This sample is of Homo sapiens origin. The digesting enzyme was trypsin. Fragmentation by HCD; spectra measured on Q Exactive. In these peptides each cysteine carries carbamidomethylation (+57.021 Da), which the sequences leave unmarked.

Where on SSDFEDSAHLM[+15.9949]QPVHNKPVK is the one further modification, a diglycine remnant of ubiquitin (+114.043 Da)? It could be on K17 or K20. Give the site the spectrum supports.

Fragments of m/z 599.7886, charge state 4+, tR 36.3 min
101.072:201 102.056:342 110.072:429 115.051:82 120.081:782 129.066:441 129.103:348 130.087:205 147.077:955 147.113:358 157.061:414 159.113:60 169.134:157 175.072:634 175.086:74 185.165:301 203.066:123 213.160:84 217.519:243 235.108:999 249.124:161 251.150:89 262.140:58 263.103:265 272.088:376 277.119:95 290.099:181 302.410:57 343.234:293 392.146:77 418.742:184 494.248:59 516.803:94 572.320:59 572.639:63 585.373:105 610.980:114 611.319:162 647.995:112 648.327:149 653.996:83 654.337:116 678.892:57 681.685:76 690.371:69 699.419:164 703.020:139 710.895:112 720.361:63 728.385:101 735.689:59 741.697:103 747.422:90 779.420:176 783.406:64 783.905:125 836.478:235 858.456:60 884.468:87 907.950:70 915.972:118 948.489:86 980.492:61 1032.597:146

y1 at 147.113 and y3 at 343.234 can be explained by K17 but not by K20. Result: site K17, SSDFEDSAHLM[+15.9949]QPVHNK[+114.0429]PVK.

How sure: 99%
Explained peaks: 147.11 = y1; 343.23 = y3; 585.37 = y4; 699.42 = y5; 836.48 = y6; 418.74 = y6++; 1032.60 = y8; 516.80 = y8++; 710.90 = y11++; 779.42 = y12++; 858.46 = y14++; 572.64 = y14+++; 915.97 = y15++; 610.98 = y15+++; 980.49 = y16++; 654.00 = y16+++; 703.02 = y17+++; 175.07 = b2; 290.10 = b3; 129.10 = y1-H2O; 130.09 = y1-NH3; 572.32 = y9-NH3++; 678.89 = y11-CH4SO++; 747.42 = y12-CH4SO++; 948.49 = y16-CH4SO++; 157.06 = b2-H2O; 272.09 = b3-H2O; 147.08 = a2; 203.07 = SD internal; 235.11 = DF-CO internal; 249.12 = FE-CO internal; 251.15 = HL internal; 263.10 = DF internal; 277.12 = FE internal; 392.15 = DFE internal; 494.25 = HNK[+114.0429] internal; 690.37 = PVHNK[+114.0429] internal; 101.07 = immonium Q; 102.06 = immonium E; 110.07 = immonium H; 120.08 = immonium F; 611.32 = y15+++ isotope